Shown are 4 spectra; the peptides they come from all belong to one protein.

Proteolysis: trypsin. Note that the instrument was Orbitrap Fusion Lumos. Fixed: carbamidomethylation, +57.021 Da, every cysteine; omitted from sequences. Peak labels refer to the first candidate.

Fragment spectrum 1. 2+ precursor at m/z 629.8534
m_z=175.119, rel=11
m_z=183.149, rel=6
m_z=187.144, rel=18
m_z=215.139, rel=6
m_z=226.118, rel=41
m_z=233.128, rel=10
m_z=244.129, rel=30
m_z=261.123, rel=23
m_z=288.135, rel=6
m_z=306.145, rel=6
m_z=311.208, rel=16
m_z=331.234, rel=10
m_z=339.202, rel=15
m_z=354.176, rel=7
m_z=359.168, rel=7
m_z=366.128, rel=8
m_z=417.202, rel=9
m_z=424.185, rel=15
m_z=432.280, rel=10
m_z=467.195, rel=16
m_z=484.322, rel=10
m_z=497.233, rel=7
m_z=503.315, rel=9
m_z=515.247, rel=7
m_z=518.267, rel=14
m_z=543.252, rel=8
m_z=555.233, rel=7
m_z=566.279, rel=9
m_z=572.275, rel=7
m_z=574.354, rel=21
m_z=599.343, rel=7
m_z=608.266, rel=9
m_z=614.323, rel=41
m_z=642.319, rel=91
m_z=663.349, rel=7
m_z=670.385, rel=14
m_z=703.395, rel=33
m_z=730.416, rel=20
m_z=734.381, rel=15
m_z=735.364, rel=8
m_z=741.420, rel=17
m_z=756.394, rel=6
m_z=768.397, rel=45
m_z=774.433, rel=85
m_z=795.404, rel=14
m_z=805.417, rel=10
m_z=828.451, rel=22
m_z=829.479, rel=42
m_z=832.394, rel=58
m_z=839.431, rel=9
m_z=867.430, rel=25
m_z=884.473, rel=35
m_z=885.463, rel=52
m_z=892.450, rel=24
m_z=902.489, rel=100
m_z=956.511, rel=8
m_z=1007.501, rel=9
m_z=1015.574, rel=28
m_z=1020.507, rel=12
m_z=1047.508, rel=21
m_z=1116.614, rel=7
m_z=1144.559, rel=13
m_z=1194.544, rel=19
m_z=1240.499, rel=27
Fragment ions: [(331.234, "y3 +ALK"), (432.280, "y4 +T"), (503.315, "y5 +A"), (574.354, "y6 +A"), (703.395, "y7 +E"), (774.433, "y8 +A"), (902.489, "y9 +Q"), (1015.574, "y10 +I"), (1116.614, "y11 +T"), (244.129, "b3 +AAT"), (756.394, "b8"), (884.473, "y9-H2O"), (885.463, "y9-NH3"), (226.118, "b3-H2O"), (339.202, "b4-H2O")]
Putative peptide: AATIQAEAATALK
Posterior probability: 0.99
Not ruled out: none close
Probably mixed in: DSRPSVPQQSAADIM[Oxidation]LR, 3+, precursor 629.65. Ions: y1 175.119, b3 359.168, b5 543.252, b6 642.319, y5 663.349, y6 734.381, y7 805.417, b8 867.430, y8 892.450, y9 1020.507

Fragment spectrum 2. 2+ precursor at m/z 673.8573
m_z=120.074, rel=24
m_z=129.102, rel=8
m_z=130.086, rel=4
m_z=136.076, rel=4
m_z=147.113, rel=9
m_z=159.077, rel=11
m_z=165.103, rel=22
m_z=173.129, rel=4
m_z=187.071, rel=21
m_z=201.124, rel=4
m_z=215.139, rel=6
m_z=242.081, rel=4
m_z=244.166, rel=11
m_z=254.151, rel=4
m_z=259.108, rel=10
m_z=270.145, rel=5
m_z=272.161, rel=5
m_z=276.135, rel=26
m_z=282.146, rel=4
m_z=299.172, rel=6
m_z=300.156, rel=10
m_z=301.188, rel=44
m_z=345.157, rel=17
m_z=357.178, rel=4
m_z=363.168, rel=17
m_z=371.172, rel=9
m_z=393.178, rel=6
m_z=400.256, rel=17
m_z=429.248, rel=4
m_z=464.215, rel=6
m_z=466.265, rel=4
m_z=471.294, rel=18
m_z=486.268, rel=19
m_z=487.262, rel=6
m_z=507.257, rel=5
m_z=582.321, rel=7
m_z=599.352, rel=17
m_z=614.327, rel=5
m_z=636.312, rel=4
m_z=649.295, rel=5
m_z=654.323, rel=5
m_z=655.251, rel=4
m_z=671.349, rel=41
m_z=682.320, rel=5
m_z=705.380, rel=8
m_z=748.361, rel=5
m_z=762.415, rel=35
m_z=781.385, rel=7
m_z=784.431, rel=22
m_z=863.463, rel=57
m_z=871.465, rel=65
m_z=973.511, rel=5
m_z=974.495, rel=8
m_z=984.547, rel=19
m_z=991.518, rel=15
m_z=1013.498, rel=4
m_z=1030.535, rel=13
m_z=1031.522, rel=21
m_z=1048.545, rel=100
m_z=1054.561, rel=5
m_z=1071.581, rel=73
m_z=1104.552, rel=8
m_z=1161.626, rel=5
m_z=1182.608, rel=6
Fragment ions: [(147.113, "y1 +K"), (244.166, "y2 +P"), (301.188, "y3 +G"), (429.248, "y4 +Q"), (486.268, "y5 +G"), (614.327, "y6 +Q"), (671.349, "y7 +G"), (784.431, "y8 +L"), (871.465, "y9 +S"), (984.547, "y10 +I"), (1071.581, "y11 +S"), (276.135, "b2 +FQ"), (363.168, "b3 +S"), (129.102, "y1-H2O"), (130.086, "y1-NH3"), (654.323, "y7-NH3"), (1054.561, "y11-NH3"), (259.108, "b2-NH3"), (345.157, "b3-H2O"), (173.129, "internal SI-CO"), (201.124, "internal SI"), (299.172, "internal LGQ")]
Putative peptide: FQSISLGQGQGPK
Posterior probability: 0.99
Not ruled out: none close
Probably mixed in: DAIGQTYQAVGPK, 2+, precursor 674.35. Ions: b2 187.071, b3 300.156, b4 357.178, y4 400.256, y5 471.294, y6 599.352, y7 762.415, y8 863.463, y9 991.518, y10 1048.545, y11 1161.626

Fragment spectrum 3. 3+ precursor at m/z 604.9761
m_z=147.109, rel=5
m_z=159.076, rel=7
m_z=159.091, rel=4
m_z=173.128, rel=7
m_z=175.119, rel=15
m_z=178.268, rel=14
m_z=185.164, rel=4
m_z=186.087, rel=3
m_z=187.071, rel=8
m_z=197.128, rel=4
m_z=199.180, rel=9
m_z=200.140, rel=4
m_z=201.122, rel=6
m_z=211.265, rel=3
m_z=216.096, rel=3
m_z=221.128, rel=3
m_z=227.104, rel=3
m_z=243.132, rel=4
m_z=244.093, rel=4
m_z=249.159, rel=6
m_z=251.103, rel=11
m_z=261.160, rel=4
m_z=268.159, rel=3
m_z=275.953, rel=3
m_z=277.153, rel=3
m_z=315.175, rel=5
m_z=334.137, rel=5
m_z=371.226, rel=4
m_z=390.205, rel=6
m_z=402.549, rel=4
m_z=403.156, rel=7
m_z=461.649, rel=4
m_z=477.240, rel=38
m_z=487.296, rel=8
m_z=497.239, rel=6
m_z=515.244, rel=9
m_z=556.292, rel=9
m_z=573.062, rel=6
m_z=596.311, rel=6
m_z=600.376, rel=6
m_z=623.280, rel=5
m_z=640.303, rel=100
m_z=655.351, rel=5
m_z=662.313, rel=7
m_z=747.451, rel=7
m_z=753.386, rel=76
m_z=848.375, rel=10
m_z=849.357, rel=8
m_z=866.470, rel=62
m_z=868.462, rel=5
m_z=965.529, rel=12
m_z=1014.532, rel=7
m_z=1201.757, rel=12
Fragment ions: [(175.119, "y1 +R"), (390.205, "y3 +TN"), (477.240, "y4 +S"), (640.303, "y5 +Y"), (753.386, "y6 +L"), (866.470, "y7 +I"), (965.529, "y8 +V"), (187.071, "b2 +DA"), (334.137, "b3 +F"), (848.375, "b8"), (623.280, "y5-NH3"), (403.156, "b4-H2O"), (159.076, "a2"), (173.128, "internal SI-CO"), (186.087, "internal NA"), (201.122, "internal SI"), (216.096, "internal TN"), (243.132, "internal IE"), (244.093, "internal EN"), (249.159, "internal LY-CO"), (251.103, "internal YS"), (277.153, "internal LY")]
Putative peptide: DAFSIENAVILYSTNR
Posterior probability: 0.99
Not ruled out: none close

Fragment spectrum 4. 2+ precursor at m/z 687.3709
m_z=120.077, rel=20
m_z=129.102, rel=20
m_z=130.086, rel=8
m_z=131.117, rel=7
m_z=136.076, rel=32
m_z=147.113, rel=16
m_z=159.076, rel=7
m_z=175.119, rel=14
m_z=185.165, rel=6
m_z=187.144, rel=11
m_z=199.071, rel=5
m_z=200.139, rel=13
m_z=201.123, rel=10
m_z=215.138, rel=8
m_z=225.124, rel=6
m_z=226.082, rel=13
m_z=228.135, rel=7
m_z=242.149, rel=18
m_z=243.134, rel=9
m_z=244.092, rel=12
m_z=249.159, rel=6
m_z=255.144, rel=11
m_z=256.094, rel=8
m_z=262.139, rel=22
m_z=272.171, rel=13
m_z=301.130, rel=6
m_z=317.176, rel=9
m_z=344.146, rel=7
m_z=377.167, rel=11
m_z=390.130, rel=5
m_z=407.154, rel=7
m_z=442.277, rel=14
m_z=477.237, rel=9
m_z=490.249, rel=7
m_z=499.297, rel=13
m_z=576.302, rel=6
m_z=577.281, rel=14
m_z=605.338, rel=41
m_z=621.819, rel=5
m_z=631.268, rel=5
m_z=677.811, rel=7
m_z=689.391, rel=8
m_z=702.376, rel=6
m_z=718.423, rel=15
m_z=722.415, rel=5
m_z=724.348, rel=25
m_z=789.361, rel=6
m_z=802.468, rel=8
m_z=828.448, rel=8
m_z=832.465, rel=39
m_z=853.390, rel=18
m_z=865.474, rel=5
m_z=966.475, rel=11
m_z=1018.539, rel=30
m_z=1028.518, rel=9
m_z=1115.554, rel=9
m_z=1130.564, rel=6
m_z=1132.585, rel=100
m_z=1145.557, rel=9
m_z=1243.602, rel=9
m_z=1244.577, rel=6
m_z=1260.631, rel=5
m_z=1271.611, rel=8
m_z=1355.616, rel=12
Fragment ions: [(175.119, "y1 +R"), (272.171, "y2 +P"), (442.277, "y4 +GL"), (605.338, "y5 +Y"), (718.423, "y6 +I"), (832.465, "y7 +N"), (1018.539, "y8 +W"), (1132.585, "y9 +N"), (242.149, "b2 +IQ"), (255.144, "y2-NH3"), (1115.554, "y9-NH3"), (225.124, "b2-NH3"), (200.139, "internal NI-CO"), (228.135, "internal NI"), (301.130, "internal NW"), (136.076, "imm(Y)")]
Putative peptide: IQNWNIYGLPR
Posterior probability: 0.99
Not ruled out: none close

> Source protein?
AAA+ ATPase domain-containing protein (g.20111, A0A1B6F6A7, Cuerna arida).